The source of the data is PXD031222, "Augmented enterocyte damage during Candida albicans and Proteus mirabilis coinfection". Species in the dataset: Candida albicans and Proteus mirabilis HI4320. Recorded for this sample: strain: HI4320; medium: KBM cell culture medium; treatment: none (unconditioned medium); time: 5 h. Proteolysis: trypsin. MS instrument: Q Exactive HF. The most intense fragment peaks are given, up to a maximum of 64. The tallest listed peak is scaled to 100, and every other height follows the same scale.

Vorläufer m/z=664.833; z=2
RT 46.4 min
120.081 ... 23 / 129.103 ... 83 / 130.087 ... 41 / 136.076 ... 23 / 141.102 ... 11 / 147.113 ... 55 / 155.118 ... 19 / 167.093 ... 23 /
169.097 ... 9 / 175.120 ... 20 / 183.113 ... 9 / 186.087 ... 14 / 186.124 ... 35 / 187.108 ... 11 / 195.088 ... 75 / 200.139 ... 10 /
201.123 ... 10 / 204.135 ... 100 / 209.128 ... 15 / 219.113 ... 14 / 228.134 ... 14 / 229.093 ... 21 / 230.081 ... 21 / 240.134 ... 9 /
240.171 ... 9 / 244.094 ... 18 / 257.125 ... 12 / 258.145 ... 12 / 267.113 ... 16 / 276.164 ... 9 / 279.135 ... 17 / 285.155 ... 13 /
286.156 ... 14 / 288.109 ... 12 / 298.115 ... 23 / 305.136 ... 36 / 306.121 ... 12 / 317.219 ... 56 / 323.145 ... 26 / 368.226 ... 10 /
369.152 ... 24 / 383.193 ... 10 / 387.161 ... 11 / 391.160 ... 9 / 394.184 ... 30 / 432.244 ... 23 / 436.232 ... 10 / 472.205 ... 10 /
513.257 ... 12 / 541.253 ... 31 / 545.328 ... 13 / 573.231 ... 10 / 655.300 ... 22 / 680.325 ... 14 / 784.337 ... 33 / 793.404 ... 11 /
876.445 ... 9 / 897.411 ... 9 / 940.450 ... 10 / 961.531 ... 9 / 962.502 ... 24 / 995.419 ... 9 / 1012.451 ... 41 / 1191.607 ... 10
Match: HGQAFNELDLGK, confident, 99%
Chemical formula: C58H89N17O19
Share of listed intensity explained: 65%
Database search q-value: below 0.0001
Taxon: Proteus mirabilis
Stretches of unproven order: none
Peaks accounted for:
120.081 ... 23 <Imm-F> / 129.103 ... 83 <y1-H2O> / 130.087 ... 41 <y1-NH3> / 136.076 ... 23 <unknown> / 141.102 ... 11 <unknown> / 147.113 ... 55 <y1> / 155.118 ... 19 <unknown> / 167.093 ... 23 <a2> /
169.097 ... 9 <unknown> / 175.120 ... 20 <unknown> / 183.113 ... 9 <unknown> / 186.087 ... 14 <GQ internal> / 186.124 ... 35 <y2-H2O> / 187.108 ... 11 <y2-NH3> / 195.088 ... 75 <b2> / 200.139 ... 10 <unknown> /
201.123 ... 10 <unknown> / 204.135 ... 100 <y2> / 209.128 ... 15 <unknown> / 219.113 ... 14 <AF internal> / 228.134 ... 14 <unknown> / 229.093 ... 21 <unknown> / 230.081 ... 21 <unknown> / 240.134 ... 9 <unknown> /
240.171 ... 9 <unknown> / 244.094 ... 18 <NE internal> / 257.125 ... 12 <GQA internal> / 258.145 ... 12 <unknown> / 267.113 ... 16 <unknown> / 276.164 ... 9 <unknown> / 279.135 ... 17 <unknown> / 285.155 ... 13 <unknown> /
286.156 ... 14 <unknown> / 288.109 ... 12 <unknown> / 298.115 ... 23 <unknown> / 305.136 ... 36 <b3-H2O> / 306.121 ... 12 <b3-NH3> / 317.219 ... 56 <y3> / 323.145 ... 26 <b3> / 368.226 ... 10 <unknown> /
369.152 ... 24 <unknown> / 383.193 ... 10 <unknown> / 387.161 ... 11 <unknown> / 391.160 ... 9 <FNE internal> / 394.184 ... 30 <b4> / 432.244 ... 23 <y4> / 436.232 ... 10 <unknown> / 472.205 ... 10 <NELD internal> /
513.257 ... 12 <a5> / 541.253 ... 31 <b5> / 545.328 ... 13 <y5> / 573.231 ... 10 <unknown> / 655.300 ... 22 <b6> / 680.325 ... 14 <unknown> / 784.337 ... 33 <b7> / 793.404 ... 11 <unknown> /
876.445 ... 9 <unknown> / 897.411 ... 9 <b8> / 940.450 ... 10 <unknown> / 961.531 ... 9 <unknown> / 962.502 ... 24 <unknown> / 995.419 ... 9 <b9-NH3> / 1012.451 ... 41 <b9> / 1191.607 ... 10 <y11>